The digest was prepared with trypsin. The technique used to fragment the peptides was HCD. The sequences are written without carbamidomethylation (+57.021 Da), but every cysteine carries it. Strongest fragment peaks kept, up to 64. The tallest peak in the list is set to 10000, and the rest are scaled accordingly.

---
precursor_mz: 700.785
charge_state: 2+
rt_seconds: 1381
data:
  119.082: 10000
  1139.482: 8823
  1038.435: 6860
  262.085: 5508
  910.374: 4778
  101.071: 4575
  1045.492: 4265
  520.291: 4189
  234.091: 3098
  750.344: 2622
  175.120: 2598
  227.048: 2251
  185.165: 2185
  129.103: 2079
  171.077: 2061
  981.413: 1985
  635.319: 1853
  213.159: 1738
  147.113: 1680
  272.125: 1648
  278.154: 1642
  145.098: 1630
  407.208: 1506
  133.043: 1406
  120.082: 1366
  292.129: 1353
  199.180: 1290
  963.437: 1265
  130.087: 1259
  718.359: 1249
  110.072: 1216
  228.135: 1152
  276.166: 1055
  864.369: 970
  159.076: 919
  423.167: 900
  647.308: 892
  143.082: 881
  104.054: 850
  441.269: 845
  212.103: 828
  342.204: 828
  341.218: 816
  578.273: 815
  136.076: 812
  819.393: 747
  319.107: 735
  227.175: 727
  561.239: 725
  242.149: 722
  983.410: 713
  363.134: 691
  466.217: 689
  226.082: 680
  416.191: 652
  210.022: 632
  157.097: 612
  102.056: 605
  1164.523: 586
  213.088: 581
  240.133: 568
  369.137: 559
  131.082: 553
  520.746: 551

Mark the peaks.
104.054 imm M; 131.082 int. TG-CO; 133.043 imm C(cam); 159.076 int. TG; 175.120 y1+; 234.091 a2+; 262.085 b2+; 276.166 y2+; 319.107 int. CTG; 363.134 b3+; 407.208 y3+; 520.291 y4+; 561.239 y10-H2O++; 635.319 y5+; 750.344 y6+; 910.374 y7+; 981.413 y8+; 1038.435 y9+; 1139.482 y10+

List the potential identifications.
TCTGACDDLMTR, probability 99%